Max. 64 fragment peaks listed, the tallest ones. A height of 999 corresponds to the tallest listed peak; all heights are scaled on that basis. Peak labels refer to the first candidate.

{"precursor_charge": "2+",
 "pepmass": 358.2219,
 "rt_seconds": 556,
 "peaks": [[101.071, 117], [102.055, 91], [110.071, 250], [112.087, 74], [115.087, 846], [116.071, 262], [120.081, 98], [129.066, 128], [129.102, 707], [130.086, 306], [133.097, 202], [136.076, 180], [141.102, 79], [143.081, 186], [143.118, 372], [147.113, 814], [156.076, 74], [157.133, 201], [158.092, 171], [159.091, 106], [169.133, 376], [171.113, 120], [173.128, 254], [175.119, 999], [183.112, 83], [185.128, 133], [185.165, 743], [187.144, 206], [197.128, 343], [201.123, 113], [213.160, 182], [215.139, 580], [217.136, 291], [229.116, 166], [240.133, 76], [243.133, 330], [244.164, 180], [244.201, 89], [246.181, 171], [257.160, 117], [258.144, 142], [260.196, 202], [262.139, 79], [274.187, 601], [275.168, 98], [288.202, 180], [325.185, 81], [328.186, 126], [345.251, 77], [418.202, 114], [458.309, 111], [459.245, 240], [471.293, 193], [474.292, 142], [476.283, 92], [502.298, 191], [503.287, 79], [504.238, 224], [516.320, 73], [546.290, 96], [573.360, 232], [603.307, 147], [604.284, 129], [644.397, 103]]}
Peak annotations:
* 147.113 = y(1)
* 246.181 = y(2)
* 345.251 = y(3)
* 474.292 = y(4)
* 573.360 = y(5)
* 644.397 = y(6)
* 143.081 = b(2)
* 129.102 = y(1)-H2O
* 130.086 = y(1)-NH3
* 115.087 = a(2)
* 102.055 = immonium E
Proposed sequence: AAVEVVK
Posterior probability: 75%
Could also be: AVADVIK [20%]
More than one peptide fits the precursor and some of the fragments.
Observed mass: 714.429 Da

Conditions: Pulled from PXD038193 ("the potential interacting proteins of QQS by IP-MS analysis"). Taxonomy: Arabidopsis thaliana. Conditions of this sample: material: anthers; time: flower stage 12-15; genotype: wild type; extract: anti-FLAG immunoprecipitation. Proteins were proteolysed with trypsin. How were the spectra acquired? On LTQ, using HCD.